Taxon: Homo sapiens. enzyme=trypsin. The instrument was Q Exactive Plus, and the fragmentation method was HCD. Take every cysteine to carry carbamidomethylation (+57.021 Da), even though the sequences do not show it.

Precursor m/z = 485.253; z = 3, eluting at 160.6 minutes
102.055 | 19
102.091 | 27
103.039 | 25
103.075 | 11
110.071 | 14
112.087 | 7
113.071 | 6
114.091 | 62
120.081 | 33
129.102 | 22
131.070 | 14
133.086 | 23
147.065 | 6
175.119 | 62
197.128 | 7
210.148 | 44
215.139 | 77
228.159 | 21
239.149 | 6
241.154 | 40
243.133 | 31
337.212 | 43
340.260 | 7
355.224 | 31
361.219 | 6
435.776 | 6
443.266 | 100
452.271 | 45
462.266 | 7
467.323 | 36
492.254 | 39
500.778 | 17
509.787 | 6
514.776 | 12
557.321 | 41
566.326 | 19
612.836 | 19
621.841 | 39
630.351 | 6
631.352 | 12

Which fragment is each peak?
y1 (175.12), y3 (361.22), y4 (462.27), y8^2+ (492.25), b2 (243.13), y6-H3PO4 (630.35), y8-H3PO4^2+ (443.27), y9-H3PO4^2+ (500.78), y10-H3PO4^2+ (557.32), y11-H3PO4^2+ (621.84), a2 (215.14), imm. E (102.06), imm. R-NH3 (112.09)

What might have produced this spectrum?
LELDVRS[+79.9663]VTSVR
Confidence in the match: highly likely
Also possible: LELDVRSVT[+79.9663]SVR [less likely]
The doubt is over which residue is modified.